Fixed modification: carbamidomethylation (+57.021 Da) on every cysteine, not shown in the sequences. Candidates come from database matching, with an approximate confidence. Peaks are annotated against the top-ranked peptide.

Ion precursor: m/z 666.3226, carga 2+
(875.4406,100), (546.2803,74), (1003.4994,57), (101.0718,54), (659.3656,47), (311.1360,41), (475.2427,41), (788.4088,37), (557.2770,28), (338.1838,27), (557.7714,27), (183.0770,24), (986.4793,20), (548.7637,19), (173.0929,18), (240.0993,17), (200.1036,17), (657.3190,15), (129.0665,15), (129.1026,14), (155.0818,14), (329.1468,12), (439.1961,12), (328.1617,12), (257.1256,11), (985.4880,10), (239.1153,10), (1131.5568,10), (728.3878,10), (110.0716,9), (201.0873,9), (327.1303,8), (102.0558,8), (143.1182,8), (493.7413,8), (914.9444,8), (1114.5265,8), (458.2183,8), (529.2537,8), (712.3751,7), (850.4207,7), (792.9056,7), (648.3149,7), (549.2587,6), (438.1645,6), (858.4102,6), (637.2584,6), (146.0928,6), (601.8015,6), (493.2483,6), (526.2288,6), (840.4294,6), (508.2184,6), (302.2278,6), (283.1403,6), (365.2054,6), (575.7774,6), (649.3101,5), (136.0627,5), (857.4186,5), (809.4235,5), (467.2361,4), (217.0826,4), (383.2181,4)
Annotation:
mz,ion
875.4406,y7
546.2803,y4
1003.4994,y8
101.0718,imm. Q
659.3656,y5
311.1360,b3-H2O
475.2427,y3
788.4088,y6
557.2770,y9-H2O^2+
338.1838,y2
557.7714,y9-NH3^2+
183.0770,b2-H2O
986.4793,y8-NH3
173.0929,a2
200.1036,AQ internal
657.3190,precursor-H2O^2+
329.1468,b3
439.1961,b4-H2O
328.1617,AQQ internal
257.1256,QQ internal
985.4880,y8-H2O
1131.5568,y9
110.0716,imm. H
201.0873,b2
102.0558,a1
493.7413,y8-NH3^2+
1114.5265,y9-NH3
458.2183,y3-NH3
529.2537,y4-NH3
858.4102,y7-NH3
601.8015,y10^2+
493.2483,y8-H2O^2+
526.2288,b5-H2O
365.2054,AHR internal
217.0826,SE internal
Rank 1: EAQQSEIAHRY
Estimated confidence: confident, 99%
Runners-up: nothing close
Modified residues: none
Monoisotopic mass: 1330.6266 Da
Intensity explained: 77%
Backbone bonds with an ion: 9 of 10
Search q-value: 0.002
Neutral mass: 1330.631 Da
Termini: one end was not made by the enzyme
Stretches of unproven order: R10-Y11

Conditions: Origin (species): Ursus arctos arctos. Experimental condition: material: blood plasma (EDTA); extract: 50K MWCO filter permeate. Digestion: trypsin. The spectra come from Q Exactive HF, and fragmentation was by HCD.